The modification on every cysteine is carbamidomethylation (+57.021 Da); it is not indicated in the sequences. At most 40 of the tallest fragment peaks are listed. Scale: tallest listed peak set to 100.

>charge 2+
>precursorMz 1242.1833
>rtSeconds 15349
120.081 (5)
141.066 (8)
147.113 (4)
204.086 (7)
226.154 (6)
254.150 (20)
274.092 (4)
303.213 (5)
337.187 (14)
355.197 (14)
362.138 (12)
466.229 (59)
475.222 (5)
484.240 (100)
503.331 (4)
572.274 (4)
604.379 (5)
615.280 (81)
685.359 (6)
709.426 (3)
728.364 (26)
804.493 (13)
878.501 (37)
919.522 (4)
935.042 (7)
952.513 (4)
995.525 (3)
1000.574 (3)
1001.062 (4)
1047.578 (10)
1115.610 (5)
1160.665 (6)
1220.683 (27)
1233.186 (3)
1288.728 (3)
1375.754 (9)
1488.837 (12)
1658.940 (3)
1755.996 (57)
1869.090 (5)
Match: (+43.01)-PITEMLPGILSQLGADSLTSLRK
Estimated probability: 99%
Could also be: n/a
Modified residues: carbamylation on the N-terminus
Elemental formula: C108H187N29O35S
Theoretical neutral mass: 2482.3465 Da
Mass error: +2.2 ppm
Species: Homo sapiens
Observed mass: 2482.352 Da
Peaks accounted for: 141.066 [b1], 147.113 [y1], 226.154 [a2], 254.150 [b2], 303.213 [y2], 337.187 [b3-H2O], 355.197 [b3], 362.138 [int TEM], 466.229 [b4-H2O], 475.222 [int ITEM], 484.240 [b4], 503.331 [y4], 604.379 [y5], 615.280 [b5], 728.364 [b6], 804.493 [y7], 878.501 [y17²⁺], 919.522 [y8], 935.042 [y18²⁺], 995.525 [b9], 1047.578 [y10], 1115.610 [y21²⁺], 1160.665 [y11], 1288.728 [y12], 1375.754 [y13], 1488.837 [y14], 1658.940 [y16], 1755.996 [y17], 1869.090 [y18]

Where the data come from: The sample was sourced from Homo sapiens. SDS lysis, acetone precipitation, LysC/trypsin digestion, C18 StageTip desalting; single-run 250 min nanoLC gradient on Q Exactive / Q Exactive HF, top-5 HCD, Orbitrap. Sample details: material: cell line; strain: 59M. Enzyme: trypsin. Note that fragmentation was by HCD.